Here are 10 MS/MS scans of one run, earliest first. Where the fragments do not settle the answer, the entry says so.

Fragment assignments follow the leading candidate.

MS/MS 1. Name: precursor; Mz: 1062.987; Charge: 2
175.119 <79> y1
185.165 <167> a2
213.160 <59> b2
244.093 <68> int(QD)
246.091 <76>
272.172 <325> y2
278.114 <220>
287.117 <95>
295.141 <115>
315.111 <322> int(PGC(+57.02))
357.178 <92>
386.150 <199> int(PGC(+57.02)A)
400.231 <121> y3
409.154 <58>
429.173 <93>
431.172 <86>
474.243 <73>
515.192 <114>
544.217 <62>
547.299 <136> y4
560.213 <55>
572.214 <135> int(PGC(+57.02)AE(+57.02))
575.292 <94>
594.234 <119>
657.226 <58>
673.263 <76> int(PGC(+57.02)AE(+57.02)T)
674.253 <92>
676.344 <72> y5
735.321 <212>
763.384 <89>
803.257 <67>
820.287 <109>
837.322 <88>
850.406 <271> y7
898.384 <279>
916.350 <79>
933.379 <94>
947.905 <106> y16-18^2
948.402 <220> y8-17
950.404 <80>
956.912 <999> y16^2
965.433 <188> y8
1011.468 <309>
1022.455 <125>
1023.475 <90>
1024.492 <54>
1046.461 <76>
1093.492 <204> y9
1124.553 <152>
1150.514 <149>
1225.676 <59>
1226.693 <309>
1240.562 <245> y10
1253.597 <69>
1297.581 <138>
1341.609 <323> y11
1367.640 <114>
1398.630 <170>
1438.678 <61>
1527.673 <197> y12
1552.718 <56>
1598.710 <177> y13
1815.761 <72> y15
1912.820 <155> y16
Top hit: VIPGC(+57.02)AE(+57.02)TFQDSSEFQPR (tentative); else VIPGC(+57.02)AETFQD(+57.02)SSEFQPR (speculative)

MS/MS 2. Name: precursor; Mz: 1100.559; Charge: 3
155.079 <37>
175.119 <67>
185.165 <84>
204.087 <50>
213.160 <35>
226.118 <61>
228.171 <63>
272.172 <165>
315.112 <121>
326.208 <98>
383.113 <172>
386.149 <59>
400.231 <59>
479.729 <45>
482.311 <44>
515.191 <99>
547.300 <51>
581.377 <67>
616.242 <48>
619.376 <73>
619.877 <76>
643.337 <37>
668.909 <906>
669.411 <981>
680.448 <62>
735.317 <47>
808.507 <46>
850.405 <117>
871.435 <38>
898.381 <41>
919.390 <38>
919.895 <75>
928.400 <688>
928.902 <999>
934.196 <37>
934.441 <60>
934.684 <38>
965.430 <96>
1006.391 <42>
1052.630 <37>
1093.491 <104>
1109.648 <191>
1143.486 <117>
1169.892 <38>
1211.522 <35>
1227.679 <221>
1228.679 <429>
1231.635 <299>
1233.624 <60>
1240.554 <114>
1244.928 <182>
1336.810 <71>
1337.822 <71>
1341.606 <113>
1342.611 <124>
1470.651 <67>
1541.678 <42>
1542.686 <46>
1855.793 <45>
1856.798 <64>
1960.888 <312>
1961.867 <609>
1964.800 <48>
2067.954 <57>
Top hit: no reliable match

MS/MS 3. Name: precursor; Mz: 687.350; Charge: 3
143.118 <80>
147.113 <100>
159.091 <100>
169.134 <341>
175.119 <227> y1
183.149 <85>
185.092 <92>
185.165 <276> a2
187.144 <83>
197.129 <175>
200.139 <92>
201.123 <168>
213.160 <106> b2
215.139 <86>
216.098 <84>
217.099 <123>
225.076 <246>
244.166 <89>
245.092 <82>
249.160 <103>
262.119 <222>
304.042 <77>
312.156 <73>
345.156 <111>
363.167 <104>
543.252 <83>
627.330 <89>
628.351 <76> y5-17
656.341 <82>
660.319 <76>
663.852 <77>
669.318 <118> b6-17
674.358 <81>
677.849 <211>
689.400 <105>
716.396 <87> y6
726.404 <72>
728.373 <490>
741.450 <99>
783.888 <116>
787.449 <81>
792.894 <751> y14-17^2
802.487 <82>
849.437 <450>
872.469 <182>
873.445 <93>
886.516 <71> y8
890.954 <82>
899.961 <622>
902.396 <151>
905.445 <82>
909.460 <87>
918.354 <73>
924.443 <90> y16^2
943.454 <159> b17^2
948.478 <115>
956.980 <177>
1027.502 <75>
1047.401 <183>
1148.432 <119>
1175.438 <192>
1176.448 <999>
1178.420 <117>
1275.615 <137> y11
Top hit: VIMDNLVC(+57.02)NN(+0.98)GLALNKDR (speculative); else VIMDNLVC(+57.02)N(+0.98)NGLALNKDR (speculative)

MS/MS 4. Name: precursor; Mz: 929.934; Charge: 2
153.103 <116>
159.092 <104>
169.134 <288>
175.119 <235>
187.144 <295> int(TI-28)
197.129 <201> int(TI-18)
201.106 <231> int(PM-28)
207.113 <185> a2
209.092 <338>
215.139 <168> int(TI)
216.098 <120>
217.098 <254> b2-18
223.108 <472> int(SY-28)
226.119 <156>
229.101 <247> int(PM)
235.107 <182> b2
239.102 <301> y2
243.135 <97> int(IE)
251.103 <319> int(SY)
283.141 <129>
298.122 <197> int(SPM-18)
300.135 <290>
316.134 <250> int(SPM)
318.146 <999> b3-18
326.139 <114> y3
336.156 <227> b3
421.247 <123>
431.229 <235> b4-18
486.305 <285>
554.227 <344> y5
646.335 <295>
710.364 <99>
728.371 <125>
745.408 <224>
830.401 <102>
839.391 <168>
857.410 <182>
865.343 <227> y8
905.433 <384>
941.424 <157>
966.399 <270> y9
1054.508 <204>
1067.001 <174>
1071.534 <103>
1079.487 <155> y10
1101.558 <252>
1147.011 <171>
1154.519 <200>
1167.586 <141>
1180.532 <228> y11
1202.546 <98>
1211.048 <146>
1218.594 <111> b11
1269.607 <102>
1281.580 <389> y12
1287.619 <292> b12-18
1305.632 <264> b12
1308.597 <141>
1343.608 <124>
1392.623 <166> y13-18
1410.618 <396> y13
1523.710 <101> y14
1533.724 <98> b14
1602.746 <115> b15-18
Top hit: FSTIETTLTHSSPMSYG (firm)

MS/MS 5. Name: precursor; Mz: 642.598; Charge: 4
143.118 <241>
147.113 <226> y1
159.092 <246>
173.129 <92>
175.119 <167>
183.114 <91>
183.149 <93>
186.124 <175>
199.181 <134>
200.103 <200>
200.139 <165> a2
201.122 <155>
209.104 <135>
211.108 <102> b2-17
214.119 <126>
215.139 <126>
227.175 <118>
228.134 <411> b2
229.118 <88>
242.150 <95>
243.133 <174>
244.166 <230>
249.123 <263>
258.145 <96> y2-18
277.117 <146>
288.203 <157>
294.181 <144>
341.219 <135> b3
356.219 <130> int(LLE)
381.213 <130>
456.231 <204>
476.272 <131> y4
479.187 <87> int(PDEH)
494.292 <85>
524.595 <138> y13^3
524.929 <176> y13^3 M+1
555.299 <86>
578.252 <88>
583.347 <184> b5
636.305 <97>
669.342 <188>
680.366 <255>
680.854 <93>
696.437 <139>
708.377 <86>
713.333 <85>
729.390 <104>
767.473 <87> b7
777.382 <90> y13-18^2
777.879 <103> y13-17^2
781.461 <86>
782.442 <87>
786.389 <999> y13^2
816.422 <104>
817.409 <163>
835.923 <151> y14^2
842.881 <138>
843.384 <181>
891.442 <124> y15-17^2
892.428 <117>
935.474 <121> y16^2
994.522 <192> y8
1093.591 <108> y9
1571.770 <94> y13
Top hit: VQLLEIAQVPDEHVNEFKSIEK as its M+2 isotope (firm)

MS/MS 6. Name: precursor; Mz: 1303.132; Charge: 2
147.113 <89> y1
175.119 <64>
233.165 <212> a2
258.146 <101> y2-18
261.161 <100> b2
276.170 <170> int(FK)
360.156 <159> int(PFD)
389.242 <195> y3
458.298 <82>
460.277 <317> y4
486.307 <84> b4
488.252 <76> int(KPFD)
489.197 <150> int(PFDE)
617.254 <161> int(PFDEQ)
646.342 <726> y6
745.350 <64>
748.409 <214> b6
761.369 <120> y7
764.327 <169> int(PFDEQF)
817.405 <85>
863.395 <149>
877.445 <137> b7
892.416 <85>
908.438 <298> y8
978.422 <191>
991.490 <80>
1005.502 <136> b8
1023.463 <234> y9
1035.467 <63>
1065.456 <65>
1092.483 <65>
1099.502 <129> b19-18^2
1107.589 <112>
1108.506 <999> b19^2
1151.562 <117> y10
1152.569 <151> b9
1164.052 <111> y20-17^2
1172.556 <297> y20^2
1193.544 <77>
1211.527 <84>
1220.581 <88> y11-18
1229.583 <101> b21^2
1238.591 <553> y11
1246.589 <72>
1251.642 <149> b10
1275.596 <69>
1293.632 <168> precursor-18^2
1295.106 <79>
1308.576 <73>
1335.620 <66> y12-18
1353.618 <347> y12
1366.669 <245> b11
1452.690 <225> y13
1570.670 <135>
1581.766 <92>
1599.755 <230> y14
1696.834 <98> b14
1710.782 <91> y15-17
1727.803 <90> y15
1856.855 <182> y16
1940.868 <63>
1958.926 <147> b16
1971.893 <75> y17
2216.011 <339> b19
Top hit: LFKPFDEQFVDSKDFDGEALEK as its M+1 isotope (firm)

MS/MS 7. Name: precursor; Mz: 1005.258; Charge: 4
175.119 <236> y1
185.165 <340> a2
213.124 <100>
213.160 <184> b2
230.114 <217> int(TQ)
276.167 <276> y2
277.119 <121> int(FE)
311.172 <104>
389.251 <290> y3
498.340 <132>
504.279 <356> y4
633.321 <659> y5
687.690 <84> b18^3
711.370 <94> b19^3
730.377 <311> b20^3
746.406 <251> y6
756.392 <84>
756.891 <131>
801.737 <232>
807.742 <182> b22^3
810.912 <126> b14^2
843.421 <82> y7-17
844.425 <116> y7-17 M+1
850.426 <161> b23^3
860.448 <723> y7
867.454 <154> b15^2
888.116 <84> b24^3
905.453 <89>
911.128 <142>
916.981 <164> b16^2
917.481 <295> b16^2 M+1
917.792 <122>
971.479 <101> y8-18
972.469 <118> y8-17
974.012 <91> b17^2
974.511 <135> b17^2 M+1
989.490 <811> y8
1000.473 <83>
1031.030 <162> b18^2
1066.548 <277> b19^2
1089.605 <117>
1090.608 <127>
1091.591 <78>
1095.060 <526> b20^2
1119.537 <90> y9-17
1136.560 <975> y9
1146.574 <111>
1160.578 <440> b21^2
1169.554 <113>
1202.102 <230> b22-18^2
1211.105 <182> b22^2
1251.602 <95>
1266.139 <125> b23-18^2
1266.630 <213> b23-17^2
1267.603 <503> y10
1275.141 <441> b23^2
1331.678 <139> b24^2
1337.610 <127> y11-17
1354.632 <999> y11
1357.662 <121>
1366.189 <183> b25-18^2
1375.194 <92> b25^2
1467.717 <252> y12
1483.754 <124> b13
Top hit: IVDDTITHFGRLDHLVNNAGMTQISMFENIEDITR as its M+2 isotope (firm)

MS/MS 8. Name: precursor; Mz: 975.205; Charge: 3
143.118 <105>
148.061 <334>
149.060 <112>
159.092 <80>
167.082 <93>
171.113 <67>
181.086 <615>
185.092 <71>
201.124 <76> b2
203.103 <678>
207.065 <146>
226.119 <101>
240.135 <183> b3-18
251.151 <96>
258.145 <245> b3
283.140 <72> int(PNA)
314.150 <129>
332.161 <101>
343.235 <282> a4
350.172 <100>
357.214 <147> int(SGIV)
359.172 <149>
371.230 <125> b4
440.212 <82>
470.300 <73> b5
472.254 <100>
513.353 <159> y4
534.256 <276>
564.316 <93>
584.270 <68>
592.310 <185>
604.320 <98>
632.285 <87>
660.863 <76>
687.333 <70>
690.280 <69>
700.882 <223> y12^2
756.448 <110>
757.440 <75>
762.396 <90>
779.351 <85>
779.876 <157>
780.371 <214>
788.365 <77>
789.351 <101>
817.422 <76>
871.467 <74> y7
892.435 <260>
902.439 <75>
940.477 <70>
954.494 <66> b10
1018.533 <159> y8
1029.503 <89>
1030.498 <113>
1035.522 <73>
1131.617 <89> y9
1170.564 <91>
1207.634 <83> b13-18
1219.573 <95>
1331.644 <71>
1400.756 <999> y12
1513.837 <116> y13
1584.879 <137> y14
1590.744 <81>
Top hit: LSGIVDSPNAVATLAIPTAIFDQDIRPK as its M+1 isotope (tentative); else ISGIVDSPNAVATLAIPTAIFDQDIRPK as its M+1 isotope (tentative)

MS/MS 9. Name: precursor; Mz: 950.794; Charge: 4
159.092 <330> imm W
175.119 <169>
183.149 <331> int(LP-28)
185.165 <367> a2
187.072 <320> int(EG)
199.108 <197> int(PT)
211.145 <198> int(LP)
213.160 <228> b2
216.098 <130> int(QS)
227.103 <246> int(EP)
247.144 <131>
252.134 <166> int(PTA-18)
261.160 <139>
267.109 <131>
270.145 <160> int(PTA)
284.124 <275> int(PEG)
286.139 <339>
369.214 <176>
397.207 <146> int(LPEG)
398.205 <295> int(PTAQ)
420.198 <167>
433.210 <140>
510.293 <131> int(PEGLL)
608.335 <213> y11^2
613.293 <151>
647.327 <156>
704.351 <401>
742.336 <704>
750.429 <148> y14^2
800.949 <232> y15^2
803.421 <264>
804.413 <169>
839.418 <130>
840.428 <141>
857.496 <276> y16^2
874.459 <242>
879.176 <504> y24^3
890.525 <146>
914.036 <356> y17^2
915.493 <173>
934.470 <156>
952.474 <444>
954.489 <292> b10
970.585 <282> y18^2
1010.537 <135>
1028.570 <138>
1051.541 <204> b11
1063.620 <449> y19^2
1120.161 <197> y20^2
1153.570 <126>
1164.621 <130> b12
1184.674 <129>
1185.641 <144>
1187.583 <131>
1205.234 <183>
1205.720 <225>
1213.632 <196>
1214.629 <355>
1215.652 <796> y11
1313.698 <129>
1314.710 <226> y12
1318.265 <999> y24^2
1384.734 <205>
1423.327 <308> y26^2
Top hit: VLPTAQSGAEPLPEGLLWLLLTGKVPSKEQVEALSK as its M+1 isotope (good)

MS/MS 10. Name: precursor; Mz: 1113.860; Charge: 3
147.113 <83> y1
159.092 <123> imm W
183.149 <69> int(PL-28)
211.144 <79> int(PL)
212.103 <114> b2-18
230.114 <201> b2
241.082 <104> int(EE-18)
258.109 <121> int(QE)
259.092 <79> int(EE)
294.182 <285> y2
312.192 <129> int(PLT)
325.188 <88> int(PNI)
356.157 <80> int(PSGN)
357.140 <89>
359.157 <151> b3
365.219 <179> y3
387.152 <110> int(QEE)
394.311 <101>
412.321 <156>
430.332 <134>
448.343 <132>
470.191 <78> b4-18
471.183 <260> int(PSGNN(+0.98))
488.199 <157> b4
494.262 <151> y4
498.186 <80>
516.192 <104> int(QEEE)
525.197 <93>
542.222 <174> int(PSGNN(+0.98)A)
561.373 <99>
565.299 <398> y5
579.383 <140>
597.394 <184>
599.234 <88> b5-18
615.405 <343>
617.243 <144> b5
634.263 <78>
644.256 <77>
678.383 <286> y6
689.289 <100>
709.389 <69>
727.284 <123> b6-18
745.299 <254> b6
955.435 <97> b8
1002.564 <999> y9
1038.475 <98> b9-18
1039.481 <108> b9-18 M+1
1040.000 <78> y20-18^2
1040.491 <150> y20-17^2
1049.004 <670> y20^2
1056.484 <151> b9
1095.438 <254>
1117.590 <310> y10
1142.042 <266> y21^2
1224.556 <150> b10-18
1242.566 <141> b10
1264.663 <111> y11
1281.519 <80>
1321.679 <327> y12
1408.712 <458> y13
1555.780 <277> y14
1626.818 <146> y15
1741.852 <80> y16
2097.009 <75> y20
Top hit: TQEEEQPLTWPSGNN(+0.98)AFSGFDPNIIAEAFK as its M+1 isotope (good)

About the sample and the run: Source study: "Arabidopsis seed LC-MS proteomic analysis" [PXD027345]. Origin (species): Arabidopsis thaliana. The study follows total protein levels in Arabidopsis seeds at five physiological stages of germination: dry seed and 6, 26, 48 and 72 hours after imbibition, each in three biological replicates. The proteome was compared with total and polysome-associated mRNA from the same extracts to test whether changes in polysome association precede changes in protein abundance. Experimental condition: strain: Columbia-0; material: germinating seeds; genotype: wild type; extract: total protein, chloroform/methanol precipitation, tryptic digest. Digestion: trypsin. The measurements used Q Exactive HF as the mass spectrometer and HCD for fragmentation.